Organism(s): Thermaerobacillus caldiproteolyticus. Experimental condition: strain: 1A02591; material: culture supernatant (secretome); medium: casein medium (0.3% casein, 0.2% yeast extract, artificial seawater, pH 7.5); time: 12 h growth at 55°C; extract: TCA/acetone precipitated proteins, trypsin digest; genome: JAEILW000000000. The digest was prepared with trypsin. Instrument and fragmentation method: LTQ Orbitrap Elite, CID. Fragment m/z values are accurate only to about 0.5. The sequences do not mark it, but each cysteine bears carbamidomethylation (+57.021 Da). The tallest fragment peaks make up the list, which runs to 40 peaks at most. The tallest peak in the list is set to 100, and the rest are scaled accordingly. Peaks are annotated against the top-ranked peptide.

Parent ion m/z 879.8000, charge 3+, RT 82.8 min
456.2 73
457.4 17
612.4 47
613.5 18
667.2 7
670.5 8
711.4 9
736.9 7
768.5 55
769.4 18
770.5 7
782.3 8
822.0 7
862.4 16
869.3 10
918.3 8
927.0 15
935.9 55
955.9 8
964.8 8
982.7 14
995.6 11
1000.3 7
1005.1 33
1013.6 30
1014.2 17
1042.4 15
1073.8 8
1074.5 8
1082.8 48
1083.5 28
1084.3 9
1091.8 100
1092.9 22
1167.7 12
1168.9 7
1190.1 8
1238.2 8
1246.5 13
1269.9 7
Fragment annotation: 456.2 (y4), 612.4 (y6), 711.4 (y7), 768.5 (y8), 995.6 (y10), 1167.7 (y12), 782.3 (b7), 869.3 (b8), 1083.5 (b10), 822.0 (b16(2+)), 935.9 (b18(2+)), 1013.6 (b20(2+)), 1042.4 (b21(2+)), 1091.8 (b22(2+)), 1190.1 (b24(2+)), 1246.5 (b25(2+)), 457.4 (y4 isotope), 613.5 (y6 isotope), 769.4 (y8 isotope)
Ranked matches:
* LRPNSVDSLTGENSGDNLGVGVPVIK: 0.99
Modifications: none
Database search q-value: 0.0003
From protein: Fumarate hydratase class I (HNR31_003302, A0A7V9Z9D6)
Location: 100-125
Taxon: Thermaerobacillus caldiproteolyticus